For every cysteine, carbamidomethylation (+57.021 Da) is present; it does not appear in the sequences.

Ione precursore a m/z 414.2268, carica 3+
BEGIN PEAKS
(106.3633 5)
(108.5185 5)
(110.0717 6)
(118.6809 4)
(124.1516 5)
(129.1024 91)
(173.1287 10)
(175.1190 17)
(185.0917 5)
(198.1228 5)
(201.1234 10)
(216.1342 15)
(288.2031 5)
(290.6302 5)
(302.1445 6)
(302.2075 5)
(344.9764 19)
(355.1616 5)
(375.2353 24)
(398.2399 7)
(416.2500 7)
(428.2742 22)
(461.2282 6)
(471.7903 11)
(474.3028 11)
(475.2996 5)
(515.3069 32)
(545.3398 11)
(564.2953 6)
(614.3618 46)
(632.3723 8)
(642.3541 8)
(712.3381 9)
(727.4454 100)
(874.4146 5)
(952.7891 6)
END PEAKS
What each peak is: a2 at 173.1287, y1 at 175.1190, internal SK-H2O at 198.1228, b2 at 201.1234, internal SK at 216.1342, y2 at 288.2031, y3 at 375.2353, b4-H2O at 398.2399, b4 at 416.2500, y8-H3PO4^2 at 428.2742, y9-H3PO4^2 at 471.7903, y4 at 474.3028, y4+i at 475.2996, y10-H3PO4^2 at 515.3069, y5 at 545.3398, y10^2 at 564.2953, y6-H3PO4 at 614.3618, y6 at 712.3381, y7-H3PO4 at 727.4454
What it could be:
1) LSSKLS(+79.97)AVSLR	near certain, 99%
Theoretical neutral mass: 1239.6588 Da
Mass error: -0.2 ppm
Intensity explained: 65%
Backbone bonds with an ion: 9 of 10
Protein's organism: Homo sapiens
Neutral mass: 1239.659 Da

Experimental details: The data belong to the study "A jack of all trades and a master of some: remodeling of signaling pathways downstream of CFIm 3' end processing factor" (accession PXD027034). Taxon: Homo sapiens. Spectrometer: Q Exactive HF.